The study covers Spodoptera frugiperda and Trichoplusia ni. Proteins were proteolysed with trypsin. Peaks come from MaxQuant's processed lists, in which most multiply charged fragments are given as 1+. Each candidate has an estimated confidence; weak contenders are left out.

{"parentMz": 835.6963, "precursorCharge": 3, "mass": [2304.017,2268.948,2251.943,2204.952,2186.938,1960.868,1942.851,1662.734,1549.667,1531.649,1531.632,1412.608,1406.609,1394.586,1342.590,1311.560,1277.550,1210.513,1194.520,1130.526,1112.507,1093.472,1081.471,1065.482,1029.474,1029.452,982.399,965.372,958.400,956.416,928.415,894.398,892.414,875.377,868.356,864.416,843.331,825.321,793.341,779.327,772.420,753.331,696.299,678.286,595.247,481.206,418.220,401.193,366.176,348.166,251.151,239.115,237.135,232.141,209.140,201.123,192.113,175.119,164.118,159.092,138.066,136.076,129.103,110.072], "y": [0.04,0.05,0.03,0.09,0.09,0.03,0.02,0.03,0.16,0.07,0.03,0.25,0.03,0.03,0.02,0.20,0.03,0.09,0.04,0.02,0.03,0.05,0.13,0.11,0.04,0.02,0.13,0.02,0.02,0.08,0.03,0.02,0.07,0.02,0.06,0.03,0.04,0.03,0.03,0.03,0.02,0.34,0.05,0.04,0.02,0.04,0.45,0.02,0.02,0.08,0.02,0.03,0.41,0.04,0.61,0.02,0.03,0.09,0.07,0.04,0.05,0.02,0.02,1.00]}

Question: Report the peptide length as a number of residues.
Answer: 21 residues long.

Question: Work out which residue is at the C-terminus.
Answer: Arginine [R].

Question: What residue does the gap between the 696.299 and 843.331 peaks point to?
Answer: Measured gap 147.032 versus residue mass 147.035: a match to methionine (M) with oxidation.

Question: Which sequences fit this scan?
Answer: HVEDNTM[+15.9949]LHTTEVNDGYDWGR
ID confidence: very high

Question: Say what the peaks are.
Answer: 110.07 imm H, 136.08 imm Y, 159.09 imm W, 175.12 y1, 209.14 a2, 232.14 y2, 237.14 b2, 239.12 int(HT), 251.15 int(LH), 348.17 b3-H2O, 366.18 b3, 401.19 y3-NH3, 418.22 y3, 481.21 b4, 595.25 b5, 678.29 b6-H2O, 696.30 b6, 753.33 y6, 779.33 b7-CH4SO, 825.32 b7-H2O, 843.33 b7, 868.36 y7, 892.41 b8-CH4SO, 928.42 a8, 956.42 b8, 965.37 y8-NH3, 982.40 y8, 1029.47 b9-CH4SO, 1065.48 a9, 1081.47 y9, 1093.47 b9, 1130.53 b10-CH4SO, 1194.52 b10, 1210.51 y10, 1277.55 b11-H2O, 1311.56 y11, 1394.59 y12-H2O, 1406.61 b12-H2O, 1412.61 y12, 1531.65 y13-H2O, 1549.67 y13, 1960.87 y17-CH4SO, 2204.95 y19-CH4SO, 2268.95 y19, 2304.02 y20-CH4SO

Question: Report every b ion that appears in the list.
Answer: b2, b3, b4, b5, b6, b7, b8, b9 and b10.

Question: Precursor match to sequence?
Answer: Calculated m/z 835.6960 implies an error of +0.3 ppm.